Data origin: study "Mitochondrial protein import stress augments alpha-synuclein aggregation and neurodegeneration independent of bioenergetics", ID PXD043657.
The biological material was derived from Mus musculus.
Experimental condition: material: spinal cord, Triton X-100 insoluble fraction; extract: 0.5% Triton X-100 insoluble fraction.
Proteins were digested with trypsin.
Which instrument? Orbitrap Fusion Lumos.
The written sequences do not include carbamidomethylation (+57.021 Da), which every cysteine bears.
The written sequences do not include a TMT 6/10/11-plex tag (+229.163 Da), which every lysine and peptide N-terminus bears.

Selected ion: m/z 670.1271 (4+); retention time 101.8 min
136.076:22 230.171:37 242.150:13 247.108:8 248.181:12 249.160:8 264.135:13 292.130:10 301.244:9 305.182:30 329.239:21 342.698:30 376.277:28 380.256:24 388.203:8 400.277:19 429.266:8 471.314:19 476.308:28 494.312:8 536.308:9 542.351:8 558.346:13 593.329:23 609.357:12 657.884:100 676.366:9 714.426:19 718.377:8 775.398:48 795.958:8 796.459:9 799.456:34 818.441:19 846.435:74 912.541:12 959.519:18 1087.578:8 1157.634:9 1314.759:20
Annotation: y1 +K = 376.277 | y4^2+ +QVR = 380.256 | y6^2+ +LD = 494.312 | y8^2+ +TE = 609.357 | y9 +P = 1314.759 | y9^2+ = 657.884 | y10^2+ +I = 714.426 | y11^2+ +Y = 795.958 | b1 +V = 329.239 | b2 +A = 400.277 | b3 +A = 471.314 | b4 +S = 558.346 | b5 +C = 718.377 | b6 +G = 775.398 | b7 +A = 846.435 | b8 +I = 959.519 | b9 +Q = 1087.578 | a1 = 301.244 | a7 = 818.441 | IQ internal = 242.150 | QY-28 internal = 264.135 | QY internal = 292.130 | imm(Y) = 136.076 | tag ion = 230.171 | y11^2+ 13C = 796.459
Best match: VAASCGAIQYIPTELDQVRK
Estimated probability: 99%
Cleavages seen: 15 of 19
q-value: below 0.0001
Protein match: Eukaryotic translation initiation factor 3 subunit M (Eif3m, Q99JX4)
Precursor neutral mass: 2676.479 Da
Residues whose order the peaks leave open: T13-E14, L15-D16, Q17-R19